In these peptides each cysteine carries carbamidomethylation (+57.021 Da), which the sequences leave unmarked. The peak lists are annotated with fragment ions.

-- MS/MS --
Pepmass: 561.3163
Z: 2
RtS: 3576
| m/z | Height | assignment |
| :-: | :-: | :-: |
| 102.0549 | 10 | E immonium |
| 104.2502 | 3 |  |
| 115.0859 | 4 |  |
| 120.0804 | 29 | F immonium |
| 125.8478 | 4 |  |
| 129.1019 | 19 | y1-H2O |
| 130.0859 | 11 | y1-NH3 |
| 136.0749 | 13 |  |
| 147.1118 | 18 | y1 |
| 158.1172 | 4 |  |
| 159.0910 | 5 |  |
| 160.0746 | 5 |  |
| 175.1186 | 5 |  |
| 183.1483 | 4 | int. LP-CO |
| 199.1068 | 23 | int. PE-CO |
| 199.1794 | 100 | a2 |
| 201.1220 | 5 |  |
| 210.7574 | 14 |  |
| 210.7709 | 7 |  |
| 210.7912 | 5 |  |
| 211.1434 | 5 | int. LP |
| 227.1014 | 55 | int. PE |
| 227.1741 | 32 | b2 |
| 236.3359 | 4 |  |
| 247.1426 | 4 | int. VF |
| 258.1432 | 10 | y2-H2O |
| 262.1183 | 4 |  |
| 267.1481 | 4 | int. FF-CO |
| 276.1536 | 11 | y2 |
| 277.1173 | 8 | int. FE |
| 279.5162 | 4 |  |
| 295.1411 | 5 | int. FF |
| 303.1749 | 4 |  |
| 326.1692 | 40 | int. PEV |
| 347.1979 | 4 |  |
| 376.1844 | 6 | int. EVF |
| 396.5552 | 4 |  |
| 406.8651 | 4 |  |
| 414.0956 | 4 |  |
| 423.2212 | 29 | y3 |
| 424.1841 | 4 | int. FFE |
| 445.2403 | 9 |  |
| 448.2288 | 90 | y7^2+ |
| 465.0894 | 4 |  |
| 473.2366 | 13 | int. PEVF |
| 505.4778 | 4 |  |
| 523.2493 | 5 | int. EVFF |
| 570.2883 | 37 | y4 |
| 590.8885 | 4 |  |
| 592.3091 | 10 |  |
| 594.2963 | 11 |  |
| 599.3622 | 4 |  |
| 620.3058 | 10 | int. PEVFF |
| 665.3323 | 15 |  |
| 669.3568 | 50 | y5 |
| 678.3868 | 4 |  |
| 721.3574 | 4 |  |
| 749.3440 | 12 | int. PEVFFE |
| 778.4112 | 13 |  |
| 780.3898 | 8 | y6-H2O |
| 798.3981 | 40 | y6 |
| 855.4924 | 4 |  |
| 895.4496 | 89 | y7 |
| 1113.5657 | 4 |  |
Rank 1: ILPEVFFEK
Chance of being right: 99%
Could also be: none in contention
Modifications: none | Formula: C56H84N10O14 | Monoisotopic mass: 1120.6168 Da | Mass error: +1.1 ppm | Bonds covered: 7 of 8 | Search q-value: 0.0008 | Precursor neutral mass: 1120.618 Da

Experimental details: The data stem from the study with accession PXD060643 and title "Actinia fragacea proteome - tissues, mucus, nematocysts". The specimen is from Actinia fragacea. Sample conditions: extract: SDT buffer protein extract, trypsin digest. The sample was digested using trypsin. The measurements were made on Q Exactive HF.